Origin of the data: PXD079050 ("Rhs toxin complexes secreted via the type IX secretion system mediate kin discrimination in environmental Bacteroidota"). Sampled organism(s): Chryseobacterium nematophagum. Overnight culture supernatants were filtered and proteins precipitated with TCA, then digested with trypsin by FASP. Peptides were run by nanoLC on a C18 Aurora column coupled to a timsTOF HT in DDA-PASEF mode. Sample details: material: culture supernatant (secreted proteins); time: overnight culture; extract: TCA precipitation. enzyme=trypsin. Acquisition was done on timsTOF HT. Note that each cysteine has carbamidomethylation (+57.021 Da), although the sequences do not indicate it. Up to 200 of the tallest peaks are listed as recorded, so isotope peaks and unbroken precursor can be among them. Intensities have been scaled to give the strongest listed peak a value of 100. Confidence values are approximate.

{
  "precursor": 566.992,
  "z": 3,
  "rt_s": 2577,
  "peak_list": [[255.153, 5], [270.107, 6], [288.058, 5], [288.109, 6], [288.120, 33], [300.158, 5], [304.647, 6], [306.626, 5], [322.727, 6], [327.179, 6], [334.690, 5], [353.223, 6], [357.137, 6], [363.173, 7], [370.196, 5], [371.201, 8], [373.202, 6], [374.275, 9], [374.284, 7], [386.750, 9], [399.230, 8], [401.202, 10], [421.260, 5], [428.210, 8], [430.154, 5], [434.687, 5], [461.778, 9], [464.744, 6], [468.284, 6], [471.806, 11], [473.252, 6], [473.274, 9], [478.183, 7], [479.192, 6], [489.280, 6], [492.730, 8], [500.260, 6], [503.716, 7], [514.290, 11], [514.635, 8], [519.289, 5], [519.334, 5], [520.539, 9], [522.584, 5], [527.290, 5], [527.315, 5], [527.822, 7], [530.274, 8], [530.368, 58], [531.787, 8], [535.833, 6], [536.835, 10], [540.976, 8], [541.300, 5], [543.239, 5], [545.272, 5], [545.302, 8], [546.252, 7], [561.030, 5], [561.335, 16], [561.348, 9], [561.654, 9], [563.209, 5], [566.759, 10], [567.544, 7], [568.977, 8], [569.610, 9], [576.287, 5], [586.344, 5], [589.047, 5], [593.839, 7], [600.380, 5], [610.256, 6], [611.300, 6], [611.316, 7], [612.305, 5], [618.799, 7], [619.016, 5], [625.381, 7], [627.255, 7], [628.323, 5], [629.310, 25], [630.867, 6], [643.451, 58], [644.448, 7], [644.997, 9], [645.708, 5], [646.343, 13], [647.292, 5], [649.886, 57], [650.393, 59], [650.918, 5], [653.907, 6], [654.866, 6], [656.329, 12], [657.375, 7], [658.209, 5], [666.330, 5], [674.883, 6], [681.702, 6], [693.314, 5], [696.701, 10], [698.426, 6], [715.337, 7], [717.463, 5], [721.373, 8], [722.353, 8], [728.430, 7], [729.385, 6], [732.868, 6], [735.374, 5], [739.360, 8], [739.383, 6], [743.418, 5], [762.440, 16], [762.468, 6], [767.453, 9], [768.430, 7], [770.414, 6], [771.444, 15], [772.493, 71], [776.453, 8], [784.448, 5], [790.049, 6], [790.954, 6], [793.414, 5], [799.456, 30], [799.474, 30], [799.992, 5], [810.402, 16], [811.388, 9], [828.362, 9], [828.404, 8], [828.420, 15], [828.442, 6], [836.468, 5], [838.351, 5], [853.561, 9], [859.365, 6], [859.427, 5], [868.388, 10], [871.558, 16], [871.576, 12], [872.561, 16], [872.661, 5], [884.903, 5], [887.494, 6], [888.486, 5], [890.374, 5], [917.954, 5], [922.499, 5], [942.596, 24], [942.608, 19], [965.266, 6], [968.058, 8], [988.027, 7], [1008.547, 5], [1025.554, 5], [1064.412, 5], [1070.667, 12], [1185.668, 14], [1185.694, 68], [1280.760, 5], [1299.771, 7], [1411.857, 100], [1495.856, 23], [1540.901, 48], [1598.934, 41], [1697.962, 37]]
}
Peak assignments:
- 374.275: y3+
- 530.368: y5+
- 643.451: y6+
- 772.493: y7+
- 386.750: y7++
- 871.558: y8+
- 942.596: y9+
- 471.806: y9++
- 1070.667: y10+
- 535.833: y10++
- 1185.694: y11+
- 649.886: y12++
- 1411.857: y13+
- 1540.901: y14+
- 799.456: y15++
- 288.120: b3+
- 401.202: b4+
- 514.290: b5+
- 629.310: b6+
- 828.404: b8+
- 853.561: y8-H2O+
- 527.315: y10-NH3++
- 1280.760: y12-H2O+
- 762.440: y14-NH3++
- 790.954: y15-NH3++
- 270.107: b3-H2O+
- 611.300: b6-H2O+
- 739.360: b7-H2O+
- 810.402: b8-H2O+
- 811.388: b8-NH3+
- 768.430: b15-NH3++
- 300.158: internal GEI
- 527.822: y10-NH3++ isotope
- 612.305: b6-H2O+ isotope
- 650.393: y12++ isotope
- 872.561: y8+ isotope
Suggested sequence: TGEILDQAVELGVVKK 0.99
Chemical formula: C75H131N19O25 | Monoisotopic mass: 1697.9564 Da | Intensity explained: 45% | Cleavages seen: 12 of 15 | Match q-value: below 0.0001 | Source protein: Protein RecA (recA, A0A3M7L7A2) | Position in protein: 274-289 | Taxon: Chryseobacterium nematophagum | Observed mass: 1697.954 Da | Residues whose order the peaks leave open: G12-V13, V14-K16